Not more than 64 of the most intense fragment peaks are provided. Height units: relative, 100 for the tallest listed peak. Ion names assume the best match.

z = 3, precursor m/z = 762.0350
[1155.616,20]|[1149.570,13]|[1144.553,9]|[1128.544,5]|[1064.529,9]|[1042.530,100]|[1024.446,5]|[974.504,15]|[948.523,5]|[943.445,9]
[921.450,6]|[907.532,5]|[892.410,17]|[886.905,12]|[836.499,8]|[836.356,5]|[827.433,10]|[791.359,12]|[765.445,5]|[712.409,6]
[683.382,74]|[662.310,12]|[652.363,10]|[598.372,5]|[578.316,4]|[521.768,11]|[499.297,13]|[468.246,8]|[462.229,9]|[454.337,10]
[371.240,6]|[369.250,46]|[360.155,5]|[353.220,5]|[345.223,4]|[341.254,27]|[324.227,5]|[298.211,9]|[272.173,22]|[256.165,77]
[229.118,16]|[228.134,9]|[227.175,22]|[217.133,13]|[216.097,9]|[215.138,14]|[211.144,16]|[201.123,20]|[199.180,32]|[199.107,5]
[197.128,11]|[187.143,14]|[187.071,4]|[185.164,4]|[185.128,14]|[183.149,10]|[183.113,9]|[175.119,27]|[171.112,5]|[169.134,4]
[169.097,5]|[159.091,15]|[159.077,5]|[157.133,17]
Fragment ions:
y1 +R: 175.119
y2 +P: 272.173
y3 +V: 371.240
y4 +Q: 499.297
y5 +V: 598.372
y6 +N: 712.409
y7 +D: 827.433
y8 +F: 974.504
b2 +LI: 227.175
b4-18: 353.220
a2: 199.180
Candidate peptides:
  LISGASPFC(+57.02)ETFFDNVQVPR (prob. 90%)
Molecular formula: C103H154N26O31S
Share of listed intensity explained: 17%
Backbone bonds with an ion: 9 of 19
Protein: Acyl-CoA dehydrogenase family protein (SPO1968, Q5LS02)
Organism: Ruegeria pomeroyi
Measured neutral mass: 2283.083 Da
Order not fixed by the main ion series: S3-F12

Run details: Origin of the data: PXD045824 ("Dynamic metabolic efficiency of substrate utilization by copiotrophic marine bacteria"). Organisms in this study: Alteromonas macleodii and Ruegeria pomeroyi DSS-3. Sample details: strain: DSS-3; material: cells; medium: acetate. The proteins underwent trypsin digestion. Instrument for these spectra: Orbitrap Fusion.